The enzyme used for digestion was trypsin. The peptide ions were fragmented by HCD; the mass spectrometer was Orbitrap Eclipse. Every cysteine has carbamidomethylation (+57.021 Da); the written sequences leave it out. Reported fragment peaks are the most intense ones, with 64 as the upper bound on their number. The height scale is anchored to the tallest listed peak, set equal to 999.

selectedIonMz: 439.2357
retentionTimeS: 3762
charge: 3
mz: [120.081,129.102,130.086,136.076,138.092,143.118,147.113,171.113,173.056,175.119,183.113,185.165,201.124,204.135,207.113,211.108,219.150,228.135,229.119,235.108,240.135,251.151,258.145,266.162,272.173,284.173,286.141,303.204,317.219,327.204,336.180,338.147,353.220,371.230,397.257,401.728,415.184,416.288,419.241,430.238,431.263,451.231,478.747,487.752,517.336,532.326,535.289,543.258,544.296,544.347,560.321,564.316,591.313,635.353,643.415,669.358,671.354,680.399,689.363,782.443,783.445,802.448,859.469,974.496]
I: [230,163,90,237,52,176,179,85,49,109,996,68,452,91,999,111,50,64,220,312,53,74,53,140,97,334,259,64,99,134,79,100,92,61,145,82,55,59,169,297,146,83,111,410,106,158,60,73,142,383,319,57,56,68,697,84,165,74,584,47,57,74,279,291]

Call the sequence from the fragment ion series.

For precursor m/z 439.2357 and charge 3+: neutral mass 1314.685 Da.

y ladder, read from the C-terminal end, beginning with water plus a proton (19.018):
y1 147.113: +128.095 = K
y2 284.173: +137.060 = H
y3 397.257: +113.084 = L/I
y4 560.321: +163.064 = Y
y5 689.363: +129.042 = E
y6 802.448: +113.085 = L/I
y7 859.469: +57.021 = G
y8 974.496: +115.027 = D
Going from the last y ion to the whole peptide (MH+): 341.20 = a gap, not read here

What the steps support is <341.20>DGLEYLHK; they leave the rest open. Mass does not tell L from I, so L stands for either.

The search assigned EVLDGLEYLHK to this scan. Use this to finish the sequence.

341.20: EVL, 341.195 by calculation
Peptide mass: 1314.682 Da (calculated).

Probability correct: 99%
Fragment annotation: 129.102 y1-18 | 130.086 y1-17 | 136.076 imm. Y | 147.113 y1 | 201.124 a2 | 211.108 b2-18 | 229.119 b2 | 266.162 y2-18 | 284.173 y2 | 286.141 internal LDG | 336.180 y5-18^2 | 397.257 y3 | 401.728 y6^2 | 415.184 internal DGLE | 430.238 y7^2 | 478.747 y8-18^2 | 487.752 y8^2 | 535.289 y9-18^2 | 543.258 internal EYLH | 544.296 y9^2 | 560.321 y4 | 671.354 y5-18 | 689.363 y5 | 802.448 y6 | 859.469 y7 | 974.496 y8